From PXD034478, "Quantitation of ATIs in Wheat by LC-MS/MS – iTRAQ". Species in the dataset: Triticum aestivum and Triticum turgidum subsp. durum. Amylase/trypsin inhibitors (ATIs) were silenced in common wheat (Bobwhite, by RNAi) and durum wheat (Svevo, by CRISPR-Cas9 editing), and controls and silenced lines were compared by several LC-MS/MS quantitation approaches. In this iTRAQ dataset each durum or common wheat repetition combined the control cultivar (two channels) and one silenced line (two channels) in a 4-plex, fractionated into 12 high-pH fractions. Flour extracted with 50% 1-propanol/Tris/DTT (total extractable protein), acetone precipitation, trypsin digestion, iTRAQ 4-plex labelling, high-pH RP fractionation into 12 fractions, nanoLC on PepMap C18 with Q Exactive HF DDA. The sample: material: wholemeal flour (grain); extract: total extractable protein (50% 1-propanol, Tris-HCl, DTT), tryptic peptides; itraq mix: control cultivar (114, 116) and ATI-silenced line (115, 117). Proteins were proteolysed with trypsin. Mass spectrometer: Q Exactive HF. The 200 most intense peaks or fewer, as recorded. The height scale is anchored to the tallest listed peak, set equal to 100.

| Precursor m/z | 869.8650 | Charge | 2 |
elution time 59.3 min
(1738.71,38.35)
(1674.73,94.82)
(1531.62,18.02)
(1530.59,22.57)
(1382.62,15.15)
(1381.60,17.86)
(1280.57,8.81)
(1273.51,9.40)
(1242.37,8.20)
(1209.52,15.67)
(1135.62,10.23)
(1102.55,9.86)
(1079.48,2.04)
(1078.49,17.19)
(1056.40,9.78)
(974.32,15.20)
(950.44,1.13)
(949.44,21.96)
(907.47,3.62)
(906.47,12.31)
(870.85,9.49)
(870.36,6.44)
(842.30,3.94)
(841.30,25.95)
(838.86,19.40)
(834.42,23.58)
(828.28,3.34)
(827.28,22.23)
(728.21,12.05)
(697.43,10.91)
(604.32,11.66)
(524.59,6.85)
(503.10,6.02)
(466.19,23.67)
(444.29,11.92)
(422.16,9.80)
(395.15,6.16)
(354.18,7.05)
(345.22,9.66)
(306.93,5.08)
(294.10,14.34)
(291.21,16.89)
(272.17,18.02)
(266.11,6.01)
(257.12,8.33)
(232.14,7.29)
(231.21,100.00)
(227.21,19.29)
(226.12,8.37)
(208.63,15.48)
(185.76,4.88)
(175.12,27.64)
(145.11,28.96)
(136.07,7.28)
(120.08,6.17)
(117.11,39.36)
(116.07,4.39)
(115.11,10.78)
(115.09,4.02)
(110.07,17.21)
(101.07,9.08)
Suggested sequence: [+144.1021]-C[+45.9877]TAMEDFM[+15.9949]QGMLR (strong); or [+144.1021]-C[+45.9877]TAMEDFMQGM[+15.9949]LR (very weak)
Too few site-determining ions to place the modification firmly.
PTMs: an iTRAQ 4-plex tag on the N-terminus, methylthio (MMTS) blocking on C1 and oxidation on M8; Error: +0.9 ppm; Species: Triticum aestivum; Neutral mass: 1737.715 Da; Residues the ladder does not order: M4-D6, F7-M8, Q9-L12
Fragment ions for the leading candidate: reporter ion (117.11), prec (1738.71), cleaved tag (145.11), y1 (175.12), b6 (841.30), b3 (466.19), y9-CH4SO (1078.49), y10-CH4SO (1209.52), b1 (294.10), y5 (604.32), reporter ion (115.11), imm(Q) (101.07), y11-CH4SO (1280.57), imm(F) (120.08), b2 (395.15), a1 (266.11), b6 isotope (842.30), y9-CH4SO isotope (1079.48)